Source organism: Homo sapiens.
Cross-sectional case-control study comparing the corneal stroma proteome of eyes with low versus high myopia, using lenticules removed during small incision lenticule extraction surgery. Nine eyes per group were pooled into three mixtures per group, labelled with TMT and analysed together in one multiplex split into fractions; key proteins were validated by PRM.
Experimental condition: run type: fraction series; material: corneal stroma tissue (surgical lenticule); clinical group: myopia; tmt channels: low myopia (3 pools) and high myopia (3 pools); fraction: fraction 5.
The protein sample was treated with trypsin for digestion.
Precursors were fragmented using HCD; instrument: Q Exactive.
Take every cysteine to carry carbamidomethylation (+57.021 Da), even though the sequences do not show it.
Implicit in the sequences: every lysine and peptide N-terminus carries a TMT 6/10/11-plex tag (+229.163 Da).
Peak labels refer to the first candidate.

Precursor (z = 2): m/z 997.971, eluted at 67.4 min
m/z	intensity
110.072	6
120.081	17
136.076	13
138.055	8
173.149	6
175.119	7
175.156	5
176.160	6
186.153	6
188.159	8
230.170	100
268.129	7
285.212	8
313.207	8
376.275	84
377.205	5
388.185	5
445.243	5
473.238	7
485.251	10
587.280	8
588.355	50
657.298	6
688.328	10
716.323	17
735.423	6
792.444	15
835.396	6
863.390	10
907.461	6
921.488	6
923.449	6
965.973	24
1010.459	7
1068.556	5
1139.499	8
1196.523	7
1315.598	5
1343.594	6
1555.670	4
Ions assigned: 230.17 -> intact tag, 376.28 -> y1, 588.36 -> y3, 965.97 -> prec-CH4SO 2+, 716.32 -> b4-CH4SO, 120.08 -> imm(F), 792.44 -> y5, 863.39 -> b5-CH4SO, 1139.50 -> b7-CH4SO, 587.28 -> b3-CH4SO, 1196.52 -> b8-CH4SO, 473.24 -> b2-CH4SO, 1010.46 -> b6-CH4SO, 735.42 -> y4, 1343.59 -> b9-CH4SO, 921.49 -> y6, 377.21 -> b1, 1068.56 -> y7, 1555.67 -> b11-CH4SO
Peptide: M(ox)CNEFFEGFPDK
Match confidence: secure
Also possible: none found
Modifications: oxidation on M1 | Molecular formula: C84[13C]8H133N17[15N]2O26S2 | Calculated mass: 1993.9320 Da | Explained intensity: 72% | Cleavages seen: 7 of 11 | Protein: Protein S100-A4 (S100A4, P26447) | Position in protein: 85-96 | Taxon: Homo sapiens | Residues the ladder does not order: C2-F5, P10-D11